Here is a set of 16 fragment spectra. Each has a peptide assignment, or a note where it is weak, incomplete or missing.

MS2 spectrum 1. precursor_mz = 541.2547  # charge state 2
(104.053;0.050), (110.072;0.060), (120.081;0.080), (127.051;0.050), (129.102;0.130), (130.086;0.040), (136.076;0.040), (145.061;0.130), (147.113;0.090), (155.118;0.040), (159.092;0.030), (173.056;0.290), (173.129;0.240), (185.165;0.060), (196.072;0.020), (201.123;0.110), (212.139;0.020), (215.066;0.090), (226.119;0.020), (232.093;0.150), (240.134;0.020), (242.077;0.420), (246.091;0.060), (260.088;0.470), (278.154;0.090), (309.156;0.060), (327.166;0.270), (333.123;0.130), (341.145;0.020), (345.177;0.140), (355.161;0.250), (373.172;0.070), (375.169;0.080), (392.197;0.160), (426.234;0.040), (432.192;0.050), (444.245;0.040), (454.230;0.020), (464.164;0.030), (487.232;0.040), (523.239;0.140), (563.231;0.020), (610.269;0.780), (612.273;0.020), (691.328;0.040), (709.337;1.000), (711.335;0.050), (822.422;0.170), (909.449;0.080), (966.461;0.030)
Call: N[+0.9840]GSIVSMNMK (prob. 0.99)
Calculated monoisotopic mass: 1080.4944 Da | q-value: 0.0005 | Protein: Potassium voltage-gated channel subfamily B member 1 (Kcnb1, Q03717) | Protein's organism: Mus musculus
Interpreted peaks: y6 = 709.34, y5 = 610.27, b3 = 260.09, b3-18 = 242.08, b2 = 173.06, b4-18 = 355.16, internal SI-28 = 173.13, y7 = 822.42, y3 = 392.20, a3 = 232.09, a4 = 345.18, y4 = 523.24, y1-18 = 129.10, a2 = 145.06, internal SMN = 333.12, internal SI = 201.12, y1 = 147.11, y2 = 278.15, y3-17 = 375.17, y8 = 909.45, b4 = 373.17, internal MN = 246.09, imm(M) = 104.05, internal VSMN = 432.19, y1-17 = 130.09, y6-18 = 691.33, internal SMNM = 464.16, b5-18 = 454.23

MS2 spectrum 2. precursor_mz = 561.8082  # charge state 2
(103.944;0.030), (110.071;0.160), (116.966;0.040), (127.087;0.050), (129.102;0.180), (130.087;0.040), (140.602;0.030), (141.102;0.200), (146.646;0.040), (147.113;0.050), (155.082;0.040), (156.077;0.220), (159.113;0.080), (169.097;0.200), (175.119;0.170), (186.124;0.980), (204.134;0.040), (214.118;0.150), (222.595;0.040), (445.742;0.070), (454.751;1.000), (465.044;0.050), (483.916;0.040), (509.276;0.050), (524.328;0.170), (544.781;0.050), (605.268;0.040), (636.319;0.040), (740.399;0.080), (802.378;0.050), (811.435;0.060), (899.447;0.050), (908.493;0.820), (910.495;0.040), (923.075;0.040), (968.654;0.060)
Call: NVPATDHVIR at M+1 (prob. 0.99)
Calculated monoisotopic mass: 1120.5989 Da | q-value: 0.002 | Protein: Pro-neuregulin-2, membrane-bound isoform (Nrg2, P56974) | Protein's organism: Mus musculus
Interpreted peaks: y8^2 = 454.75, a2 = 186.12, y8 = 908.49, internal PA-28 = 141.10, internal PA = 169.10, y1 = 175.12, y4 = 524.33, imm(H) = 110.07, b2 = 214.12, y6 = 740.40, y8-18^2 = 445.74, y7 = 811.44

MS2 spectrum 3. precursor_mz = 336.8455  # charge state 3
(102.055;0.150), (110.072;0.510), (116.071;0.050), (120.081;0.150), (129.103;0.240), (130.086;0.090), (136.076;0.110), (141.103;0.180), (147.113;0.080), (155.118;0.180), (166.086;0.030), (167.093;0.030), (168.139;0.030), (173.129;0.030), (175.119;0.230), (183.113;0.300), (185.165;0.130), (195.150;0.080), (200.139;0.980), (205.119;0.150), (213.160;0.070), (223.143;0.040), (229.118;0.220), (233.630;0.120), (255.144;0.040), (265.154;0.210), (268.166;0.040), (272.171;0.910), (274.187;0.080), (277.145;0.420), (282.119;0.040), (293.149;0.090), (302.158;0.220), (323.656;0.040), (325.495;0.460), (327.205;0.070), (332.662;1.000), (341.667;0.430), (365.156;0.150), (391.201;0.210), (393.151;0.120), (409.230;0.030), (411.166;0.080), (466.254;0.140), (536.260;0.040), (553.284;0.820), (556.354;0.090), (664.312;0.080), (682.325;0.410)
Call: NLVESGHPR (prob. 0.99)
Calculated monoisotopic mass: 1007.5148 Da | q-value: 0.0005 | Protein: Spectrin beta chain, erythrocytic (Sptb, P15508) | Protein's organism: Mus musculus
Interpreted peaks: y6-18^2 = 332.66, a2 = 200.14, y2 = 272.17, y5 = 553.28, imm(H) = 110.07, y6^2 = 341.67, y5^2 = 277.15, y6 = 682.33, y1 = 175.12, internal VE = 229.12, y7^2 = 391.20, imm(E) = 102.06, y3^2 = 205.12, y4 = 466.25, internal LV-28 = 185.17, y4^2 = 233.63, y6-18 = 664.31, internal LV = 213.16, b3 = 327.21, y2-17 = 255.14, internal SGH = 282.12, y5-17 = 536.26, y3 = 409.23

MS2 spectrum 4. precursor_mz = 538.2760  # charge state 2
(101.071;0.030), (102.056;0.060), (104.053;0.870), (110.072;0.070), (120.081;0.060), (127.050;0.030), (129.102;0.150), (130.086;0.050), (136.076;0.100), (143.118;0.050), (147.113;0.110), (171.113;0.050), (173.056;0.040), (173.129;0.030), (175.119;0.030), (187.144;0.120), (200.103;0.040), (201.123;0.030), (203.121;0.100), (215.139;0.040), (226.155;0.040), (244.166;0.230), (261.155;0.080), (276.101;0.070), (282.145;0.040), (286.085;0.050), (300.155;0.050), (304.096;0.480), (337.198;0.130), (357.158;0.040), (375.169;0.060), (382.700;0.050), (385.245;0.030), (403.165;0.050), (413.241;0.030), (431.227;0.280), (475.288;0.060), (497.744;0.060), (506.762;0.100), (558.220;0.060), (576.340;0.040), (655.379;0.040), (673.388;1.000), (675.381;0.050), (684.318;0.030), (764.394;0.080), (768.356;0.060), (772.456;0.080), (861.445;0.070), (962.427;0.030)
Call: GDMVPTTIGGK (prob. 0.99)
Calculated monoisotopic mass: 1074.5379 Da | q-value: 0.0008 | Protein: Potassium voltage-gated channel subfamily A member 2 (Kcna2, P63141) | Protein's organism: Mus musculus
Interpreted peaks: y7 = 673.39, imm(M) = 104.05, b3 = 304.10, y1-18 = 129.10, y7^2 = 337.20, internal TI-28 = 187.14, y1 = 147.11, y3 = 261.16, y8 = 772.46, a3 = 276.10, a4 = 375.17, y5 = 475.29, y1-17 = 130.09, internal IG-28 = 143.12, internal IG = 171.11, b3-18 = 286.09, internal PTT = 300.16, b4 = 403.17, b2 = 173.06, internal TI = 215.14, internal PTT-18 = 282.15, y6 = 576.34, y7-18 = 655.38, internal PTTI = 413.24

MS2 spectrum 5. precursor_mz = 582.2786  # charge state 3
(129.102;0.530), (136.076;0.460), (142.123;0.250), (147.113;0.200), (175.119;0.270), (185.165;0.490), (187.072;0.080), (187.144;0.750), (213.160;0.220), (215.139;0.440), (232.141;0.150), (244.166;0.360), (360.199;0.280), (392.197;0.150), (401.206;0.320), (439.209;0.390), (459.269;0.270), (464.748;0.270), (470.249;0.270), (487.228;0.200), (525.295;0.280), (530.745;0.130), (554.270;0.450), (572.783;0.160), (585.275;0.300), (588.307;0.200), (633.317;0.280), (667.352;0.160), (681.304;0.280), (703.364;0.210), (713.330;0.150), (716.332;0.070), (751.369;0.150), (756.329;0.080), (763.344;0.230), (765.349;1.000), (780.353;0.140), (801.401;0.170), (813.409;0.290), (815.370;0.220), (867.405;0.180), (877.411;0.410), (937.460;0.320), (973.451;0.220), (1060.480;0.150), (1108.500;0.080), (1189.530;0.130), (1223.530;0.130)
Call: VLTNQESPYQN[+0.9840]HTGR (prob. 0.98)
Calculated monoisotopic mass: 1743.8176 Da | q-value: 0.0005 | Protein: Complement C1q subcomponent subunit A (C1qa, P98086) | Protein's organism: Mus musculus
Interpreted peaks: a2 = 185.17, imm(Y) = 136.08, y5 = 585.28, y1 = 175.12, y4 = 470.25, b2 = 213.16, y8 = 973.45, y8^2 = 487.23, y2 = 232.14, y6 = 713.33, y9 = 1060.48, y9^2 = 530.75, y10 = 1189.53

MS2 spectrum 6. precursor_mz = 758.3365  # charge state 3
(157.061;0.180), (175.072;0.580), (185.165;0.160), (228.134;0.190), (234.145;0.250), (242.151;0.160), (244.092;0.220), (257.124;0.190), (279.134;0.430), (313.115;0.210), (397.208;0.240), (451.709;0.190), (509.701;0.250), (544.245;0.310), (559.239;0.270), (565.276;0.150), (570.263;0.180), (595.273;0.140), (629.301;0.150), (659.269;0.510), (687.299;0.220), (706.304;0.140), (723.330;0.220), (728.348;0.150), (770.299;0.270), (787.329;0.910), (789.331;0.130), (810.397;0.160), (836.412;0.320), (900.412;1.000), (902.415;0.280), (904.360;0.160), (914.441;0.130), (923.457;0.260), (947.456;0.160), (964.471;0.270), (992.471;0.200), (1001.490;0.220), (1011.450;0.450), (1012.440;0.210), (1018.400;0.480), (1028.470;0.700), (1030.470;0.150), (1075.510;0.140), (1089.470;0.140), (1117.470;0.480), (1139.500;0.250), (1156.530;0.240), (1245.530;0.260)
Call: SSSS[+79.9663]PQHLNVQQLQDM[+15.9949]YSK (prob. 0.65) / SSS[+79.9663]SPQHLNVQQLQDM[+15.9949]YSK (prob. 0.20) / SS[+79.9663]SSPQHLNVQQLQDM[+15.9949]YSK (prob. 0.10)
The doubt is over which residue is modified.
Protein: Potassium voltage-gated channel subfamily B member 1 (Kcnb1, Q03717) | Protein's organism: Mus musculus
Interpreted peaks for the first candidate: y7 = 900.41, y6 = 787.33, y8 = 1028.47, b2 = 175.07, y5 = 659.27, b9 = 1018.40, b10 = 1117.47, y8-17 = 1011.45, y7-64 = 836.41, y4 = 544.25, b10^2 = 559.24, y6-17 = 770.30, y8-64 = 964.47, b11 = 1245.53, y2 = 234.15, b9^2 = 509.70, y9-17 = 1139.50, y3 = 397.21, y9 = 1156.53, b3-18 = 244.09, b12^2 = 687.30, y6-64 = 723.33, internal LN = 228.13, internal QQ = 257.12, b2-18 = 157.06, y9-17^2 = 570.26, internal QL = 242.15, y13^2 = 810.40, b8 = 904.36, y5-64 = 595.27, a10 = 1089.47, y15-17^2 = 914.44

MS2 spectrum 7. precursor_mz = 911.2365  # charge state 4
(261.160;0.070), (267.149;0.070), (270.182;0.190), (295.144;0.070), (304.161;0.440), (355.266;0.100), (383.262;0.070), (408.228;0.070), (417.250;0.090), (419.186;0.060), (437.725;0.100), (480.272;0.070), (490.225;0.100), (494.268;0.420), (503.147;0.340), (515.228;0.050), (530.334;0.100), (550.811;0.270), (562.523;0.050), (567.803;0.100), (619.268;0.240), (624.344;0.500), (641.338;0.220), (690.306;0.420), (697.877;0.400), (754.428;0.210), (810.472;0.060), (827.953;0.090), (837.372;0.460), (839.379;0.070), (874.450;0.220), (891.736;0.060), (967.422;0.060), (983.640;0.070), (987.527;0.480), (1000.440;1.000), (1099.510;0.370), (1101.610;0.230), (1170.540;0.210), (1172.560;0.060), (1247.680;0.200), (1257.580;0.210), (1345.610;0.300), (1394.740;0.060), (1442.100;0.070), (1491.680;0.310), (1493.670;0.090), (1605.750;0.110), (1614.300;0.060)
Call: ASM[+15.9949]RELGLLIFFLFIGVILFSSAVYFAEADER at M+1 (prob. 0.99)
Calculated monoisotopic mass: 3639.9051 Da | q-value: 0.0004 | Protein: Potassium voltage-gated channel subfamily A member 2 (Kcna2, P63141) | Protein's organism: Mus musculus
Interpreted peaks: y8 = 1000.44, b11^2 = 624.34, b9 = 987.53, y7 = 837.37, y2 = 304.16, b9^2 = 494.27, y6 = 690.31, b12^2 = 697.88, y9 = 1099.51, y13 = 1491.68, b10^2 = 550.81, y5 = 619.27, b8 = 874.45, b13^2 = 754.43, y10 = 1170.54, y11 = 1257.58, b11 = 1247.68, internal IGV = 270.18, b8^2 = 437.73, y4 = 490.23, internal FIGV = 417.25, b14^2 = 827.95, internal IF = 261.16, internal FF-28 = 267.15, internal FF = 295.14, internal IGVI = 383.26, internal IFF = 408.23, y3 = 419.19, b12 = 1394.74

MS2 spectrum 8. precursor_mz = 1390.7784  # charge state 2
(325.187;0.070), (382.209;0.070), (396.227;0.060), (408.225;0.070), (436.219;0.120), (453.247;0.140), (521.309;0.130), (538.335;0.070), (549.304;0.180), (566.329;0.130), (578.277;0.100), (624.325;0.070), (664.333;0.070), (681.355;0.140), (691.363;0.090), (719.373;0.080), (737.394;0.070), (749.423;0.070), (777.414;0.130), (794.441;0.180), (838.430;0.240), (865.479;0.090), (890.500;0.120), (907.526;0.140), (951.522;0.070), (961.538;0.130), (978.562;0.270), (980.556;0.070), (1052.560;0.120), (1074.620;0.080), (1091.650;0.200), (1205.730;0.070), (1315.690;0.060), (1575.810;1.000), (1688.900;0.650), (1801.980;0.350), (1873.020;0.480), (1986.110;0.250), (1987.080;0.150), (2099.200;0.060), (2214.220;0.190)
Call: GPLNAIDLLAILPYYVTIFLTESNK at M+2 (prob. 0.98)
Calculated monoisotopic mass: 2777.5255 Da | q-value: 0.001 | Protein: Potassium voltage-gated channel subfamily B member 1 (Kcnb1, Q03717) | Protein's organism: Mus musculus
Interpreted peaks: b10 = 978.56, y7 = 838.43, b11 = 1091.65, b6-17 = 549.30, b8 = 794.44, b5 = 453.25, b7 = 681.36, b9 = 907.53, b6 = 566.33, b8-17 = 777.41, b10-17 = 961.54, b5-17 = 436.22, b9-17 = 890.50, y9 = 1052.56, y5 = 578.28, y6 = 691.36, b11-17 = 1074.62, internal PLN = 325.19, b4 = 382.21, a6 = 538.34, b7-17 = 664.33, y8 = 951.52, internal PLNA = 396.23

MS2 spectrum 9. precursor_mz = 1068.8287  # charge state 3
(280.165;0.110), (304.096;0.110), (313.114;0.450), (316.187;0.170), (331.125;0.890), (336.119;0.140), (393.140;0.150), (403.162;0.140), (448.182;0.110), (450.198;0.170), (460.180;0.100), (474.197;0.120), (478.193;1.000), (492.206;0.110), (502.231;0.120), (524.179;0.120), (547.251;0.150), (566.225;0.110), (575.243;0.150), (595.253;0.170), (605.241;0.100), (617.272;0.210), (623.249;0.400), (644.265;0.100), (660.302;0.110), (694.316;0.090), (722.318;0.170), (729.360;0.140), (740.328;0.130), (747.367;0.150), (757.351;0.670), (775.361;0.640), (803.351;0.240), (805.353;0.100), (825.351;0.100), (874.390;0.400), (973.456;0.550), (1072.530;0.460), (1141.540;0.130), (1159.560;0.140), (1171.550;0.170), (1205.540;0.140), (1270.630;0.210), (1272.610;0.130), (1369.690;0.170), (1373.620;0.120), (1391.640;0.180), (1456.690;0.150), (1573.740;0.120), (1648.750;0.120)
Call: DSQFPSIPDAFWWAVVSMTTVGYGDMVPT (prob. 0.90)
Calculated monoisotopic mass: 3203.4620 Da | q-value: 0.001 | Protein: Potassium voltage-gated channel subfamily A member 2 (Kcna2, P63141) | Protein's organism: Mus musculus
Interpreted peaks: b4 = 478.19, b3 = 331.13, b7-18 = 757.35, b7 = 775.36, b3-18 = 313.11, internal PDAFWW = 803.35, internal PDAFW = 617.27, b12 = 1391.64, y3 = 316.19, a4 = 450.20, internal GYGD = 393.14, a5 = 547.25, b5 = 575.24, a7 = 747.37, internal YGD = 336.12, internal GDMV = 403.16, b11 = 1205.54, b12-18 = 1373.62, b14 = 1648.75, internal GDM = 304.10, b4-18 = 460.18, b6-18 = 644.27

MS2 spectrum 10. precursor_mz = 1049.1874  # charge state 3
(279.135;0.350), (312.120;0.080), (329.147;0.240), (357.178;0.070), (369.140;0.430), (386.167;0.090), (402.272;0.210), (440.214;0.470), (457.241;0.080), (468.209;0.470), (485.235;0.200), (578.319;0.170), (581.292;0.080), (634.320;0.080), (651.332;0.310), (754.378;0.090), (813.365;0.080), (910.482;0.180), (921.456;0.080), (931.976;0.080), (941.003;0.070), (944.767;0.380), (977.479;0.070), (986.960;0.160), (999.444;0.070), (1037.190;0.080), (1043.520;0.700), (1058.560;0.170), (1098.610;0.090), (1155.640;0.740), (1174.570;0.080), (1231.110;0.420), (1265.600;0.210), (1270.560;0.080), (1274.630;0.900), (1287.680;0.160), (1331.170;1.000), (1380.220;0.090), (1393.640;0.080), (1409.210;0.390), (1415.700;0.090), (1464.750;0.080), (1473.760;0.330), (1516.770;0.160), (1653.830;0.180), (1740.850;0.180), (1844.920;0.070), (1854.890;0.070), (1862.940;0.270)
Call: QAEGVLSSQ[+0.9840]EYVLSHTEMPGTLQAADAAIK (prob. 0.85)
Calculated monoisotopic mass: 3144.5285 Da | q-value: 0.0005 | Protein: Spectrin beta chain (Sptbn2, Q68FG2) | Protein's organism: Mus musculus
Interpreted peaks: y25^2 = 1331.17, y24^2 = 1274.63, y12 = 1155.64, p-17^3 = 1043.52, b5-17 = 468.21, b4-17 = 369.14, y23^2 = 1231.11, y27^2 = 1409.21, b3 = 329.15, y4 = 402.27, y24-18^2 = 1265.60, b5 = 485.24, y16 = 1653.83, y17 = 1740.85, y12^2 = 578.32, y20^2 = 1058.56, b18-18^2 = 986.96, y15 = 1516.77, b4 = 386.17, b8-18 = 754.38, y14 = 1415.70, b3-17 = 312.12, a5 = 457.24, b6-17 = 581.29, internal AEGV = 357.18

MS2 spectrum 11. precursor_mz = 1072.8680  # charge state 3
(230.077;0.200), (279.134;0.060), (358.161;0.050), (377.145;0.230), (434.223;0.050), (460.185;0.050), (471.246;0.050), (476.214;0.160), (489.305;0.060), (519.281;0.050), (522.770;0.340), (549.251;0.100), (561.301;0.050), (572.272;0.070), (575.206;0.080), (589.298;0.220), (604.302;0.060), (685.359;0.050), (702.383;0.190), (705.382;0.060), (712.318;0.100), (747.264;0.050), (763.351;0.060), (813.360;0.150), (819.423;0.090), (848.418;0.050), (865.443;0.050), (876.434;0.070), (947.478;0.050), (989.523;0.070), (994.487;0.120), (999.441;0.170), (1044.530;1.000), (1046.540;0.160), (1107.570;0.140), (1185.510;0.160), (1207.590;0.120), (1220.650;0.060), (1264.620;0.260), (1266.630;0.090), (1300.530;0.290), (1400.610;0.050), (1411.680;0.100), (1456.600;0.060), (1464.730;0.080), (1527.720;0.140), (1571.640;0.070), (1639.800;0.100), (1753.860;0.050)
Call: NN[+0.9840]FVLIYELLDEILDFGYPQNSETGALK (prob. 0.85) / N[+0.9840]NFVLIYELLDEILDFGYPQNSETGALK (prob. 0.15)
The doubt is over which residue is modified.
Calculated monoisotopic mass: 3215.5914 Da | Protein: AP-2 complex subunit mu (Ap2m1, P84091) | Protein's organism: Mus musculus
Interpreted peaks for the first candidate: y10 = 1044.53, y10^2 = 522.77, y12 = 1264.62, b3 = 377.15, b5 = 589.30, b2 = 230.08, b6 = 702.38, b4 = 476.21, b9 = 1107.57, b8 = 994.49, y11 = 1207.59, y13 = 1411.68, y15 = 1639.80, y8 = 819.42, b12 = 1464.73, b5-17 = 572.27, y5 = 489.31, y11^2 = 604.30, y7 = 705.38, b10 = 1220.65, internal LDE = 358.16, internal ELLD = 471.25, internal LIYE = 519.28, a5 = 561.30, b6-17 = 685.36, b7-17 = 848.42, b7 = 865.44, y9 = 947.48

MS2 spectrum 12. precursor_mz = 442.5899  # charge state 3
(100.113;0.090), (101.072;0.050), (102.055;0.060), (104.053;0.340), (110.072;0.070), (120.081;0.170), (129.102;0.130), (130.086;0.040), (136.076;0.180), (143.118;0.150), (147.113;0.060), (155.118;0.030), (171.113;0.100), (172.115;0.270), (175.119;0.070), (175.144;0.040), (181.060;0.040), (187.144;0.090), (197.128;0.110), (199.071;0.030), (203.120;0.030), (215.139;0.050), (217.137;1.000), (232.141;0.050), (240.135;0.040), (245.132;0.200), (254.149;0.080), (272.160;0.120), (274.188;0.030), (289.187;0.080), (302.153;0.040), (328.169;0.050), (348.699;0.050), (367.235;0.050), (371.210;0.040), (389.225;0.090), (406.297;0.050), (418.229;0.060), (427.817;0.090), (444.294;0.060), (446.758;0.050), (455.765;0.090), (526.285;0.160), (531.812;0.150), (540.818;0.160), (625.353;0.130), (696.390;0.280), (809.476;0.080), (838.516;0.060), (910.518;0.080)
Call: MLAVMYSRLLK at M+1 (prob. 0.40)
Interpreted peaks: a2 = 217.14, imm(M) = 104.05, b2 = 245.13, imm(Y) = 136.08, y9^2 = 540.82, internal AV-28 = 143.12, y9-18^2 = 531.81, y1-18 = 129.10, internal AV = 171.11, y3^2 = 187.14, y7^2 = 455.77, y7 = 910.52, y1 = 147.11, y7-18^2 = 446.76, y1-17 = 130.09, internal AVM = 302.15

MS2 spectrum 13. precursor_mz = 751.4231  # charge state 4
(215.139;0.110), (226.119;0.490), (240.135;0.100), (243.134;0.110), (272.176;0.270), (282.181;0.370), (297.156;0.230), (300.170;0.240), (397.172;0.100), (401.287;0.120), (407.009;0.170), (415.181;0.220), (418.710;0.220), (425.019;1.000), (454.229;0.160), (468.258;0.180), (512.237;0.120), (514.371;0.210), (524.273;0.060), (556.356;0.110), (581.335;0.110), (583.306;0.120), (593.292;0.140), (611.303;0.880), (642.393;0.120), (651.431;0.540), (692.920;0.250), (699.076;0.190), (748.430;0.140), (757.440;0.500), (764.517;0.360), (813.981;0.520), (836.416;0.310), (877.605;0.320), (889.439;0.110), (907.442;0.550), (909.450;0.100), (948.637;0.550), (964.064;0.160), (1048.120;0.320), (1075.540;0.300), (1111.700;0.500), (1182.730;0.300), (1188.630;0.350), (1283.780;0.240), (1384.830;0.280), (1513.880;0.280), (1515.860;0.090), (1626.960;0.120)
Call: SPTEPVPQAPALWIETTAYALLHLLLR at M+2 (prob. 0.90) / PSTEPVPQAPALWIETTAYALLHLLLR at M+2 (prob. 0.05)
The order of two neighbouring residues is in doubt.
Calculated monoisotopic mass: 2999.6484 Da | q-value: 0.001
Interpreted peaks for the first candidate: b6 = 611.30, b9 = 907.44, y8 = 948.64, y5 = 651.43, y14^2 = 813.98, y13^2 = 757.44, y9 = 1111.70, internal PQ = 226.12, internal PAL = 282.18, y6 = 764.52, b12 = 1188.63, y7 = 877.61, b8 = 836.42, b11 = 1075.54, y10 = 1182.73, y12 = 1384.83, y13 = 1513.88, internal LW-28 = 272.18, y12^2 = 692.92, internal LW = 300.17, y11 = 1283.78, internal PQA = 297.16, b4 = 415.18, y4 = 514.37, internal PALW = 468.26, b6-18 = 593.29, y13-18^2 = 748.43, y3 = 401.29, b5 = 512.24, a6 = 583.31, y11^2 = 642.39, y14 = 1626.96, internal IE-28 = 215.14, internal IE = 243.13, y9^2 = 556.36, b9-18 = 889.44, internal APA = 240.14, b4-18 = 397.17, internal PTEPV = 524.27

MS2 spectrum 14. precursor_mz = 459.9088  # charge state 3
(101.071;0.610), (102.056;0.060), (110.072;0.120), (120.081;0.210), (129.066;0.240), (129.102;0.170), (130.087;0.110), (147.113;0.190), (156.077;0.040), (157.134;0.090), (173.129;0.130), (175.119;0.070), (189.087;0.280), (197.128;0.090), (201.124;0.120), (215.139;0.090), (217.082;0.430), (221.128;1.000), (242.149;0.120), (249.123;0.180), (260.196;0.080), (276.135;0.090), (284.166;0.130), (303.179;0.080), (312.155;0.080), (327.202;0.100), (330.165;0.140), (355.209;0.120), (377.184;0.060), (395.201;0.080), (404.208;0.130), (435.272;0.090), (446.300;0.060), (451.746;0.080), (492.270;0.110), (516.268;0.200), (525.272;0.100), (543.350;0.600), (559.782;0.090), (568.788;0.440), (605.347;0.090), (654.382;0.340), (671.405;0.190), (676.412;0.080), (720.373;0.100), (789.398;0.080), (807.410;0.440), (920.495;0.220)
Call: GALSELSDLHAHK (prob. 0.99)
Calculated monoisotopic mass: 1376.7048 Da | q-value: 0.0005 | Protein: Hemoglobin subunit alpha (HBA, P01966) | Protein's organism: Bos taurus
Interpreted peaks: a2 = 101.07, y10^2 = 568.79, y7 = 807.41, internal SE = 217.08, internal SE-28 = 189.09, b2 = 129.07, y8 = 920.50, y9-18^2 = 516.27, y1 = 147.11, y1-18 = 129.10, internal LSE = 330.17, internal LS-28 = 173.13, y7^2 = 404.21, imm(H) = 110.07, internal LS = 201.12, b3 = 242.15, y3 = 355.21, y1-17 = 130.09, y4 = 492.27, y9^2 = 525.27, y6 = 720.37, y10-18^2 = 559.78, y5 = 605.35, y5^2 = 303.18, internal LSE-18 = 312.16, y7-18^2 = 395.20, y8-18^2 = 451.75, y7-18 = 789.40, imm(E) = 102.06

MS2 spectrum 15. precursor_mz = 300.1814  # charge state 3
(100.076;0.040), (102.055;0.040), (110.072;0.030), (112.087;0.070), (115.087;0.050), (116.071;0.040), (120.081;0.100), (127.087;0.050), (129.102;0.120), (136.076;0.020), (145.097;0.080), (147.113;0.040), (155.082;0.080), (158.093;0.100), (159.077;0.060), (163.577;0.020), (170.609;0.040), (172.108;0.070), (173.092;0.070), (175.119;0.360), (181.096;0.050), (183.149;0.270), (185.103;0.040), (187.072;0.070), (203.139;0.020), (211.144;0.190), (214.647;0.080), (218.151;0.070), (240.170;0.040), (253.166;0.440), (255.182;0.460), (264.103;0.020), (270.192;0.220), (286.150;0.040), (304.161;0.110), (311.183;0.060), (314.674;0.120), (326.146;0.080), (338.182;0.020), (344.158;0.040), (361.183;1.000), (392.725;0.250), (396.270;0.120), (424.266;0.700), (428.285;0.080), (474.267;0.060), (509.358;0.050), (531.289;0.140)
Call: LRPGLGER at M+1 (prob. 0.99)
Calculated monoisotopic mass: 896.5192 Da | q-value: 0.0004
Interpreted peaks: y3 = 361.18, b4 = 424.27, b2-17 = 253.17, y1 = 175.12, y7^2 = 392.73, b2 = 270.19, y5 = 531.29, y6^2 = 314.67, a4 = 396.27, y2 = 304.16, y1-17 = 158.09, internal PG = 155.08, imm(R-17) = 112.09, internal GE = 187.07, internal GE-28 = 159.08, internal RPG = 311.18, y4 = 474.27, b2-17^2 = 127.09, y3^2 = 181.10, imm(E) = 102.06, y2-18 = 286.15, y3-17 = 344.16

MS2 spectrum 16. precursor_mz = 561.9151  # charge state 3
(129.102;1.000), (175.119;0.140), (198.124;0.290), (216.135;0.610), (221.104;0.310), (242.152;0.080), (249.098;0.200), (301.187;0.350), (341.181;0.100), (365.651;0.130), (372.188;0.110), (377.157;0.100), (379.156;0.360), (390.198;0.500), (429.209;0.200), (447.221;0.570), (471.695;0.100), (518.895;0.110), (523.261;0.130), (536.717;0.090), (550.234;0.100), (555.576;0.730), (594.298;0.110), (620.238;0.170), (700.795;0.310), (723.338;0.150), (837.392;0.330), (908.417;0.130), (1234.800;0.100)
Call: QHQEDHANEANYAR at M+1 (prob. 0.90)
Calculated monoisotopic mass: 1681.7193 Da | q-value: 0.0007 | Protein: Voltage-dependent L-type calcium channel subunit alpha-1D (Cacna1d, Q99246) | Protein's organism: Mus musculus
Interpreted peaks: p-18^3 = 555.58, b6-18^2 = 379.16, y7 = 837.39, y12-17^2 = 700.80, b2-17 = 249.10, b5-18 = 620.24, y6 = 723.34, y1 = 175.12, y4 = 523.26, y8 = 908.42, y13^3 = 518.90, y5 = 594.30, b3-17 = 377.16, b8-18^2 = 471.70, b9-17^2 = 536.72

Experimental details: Species: Mus musculus. The protein sample was treated with trypsin for digestion. The mass spectrometer was Q Exactive.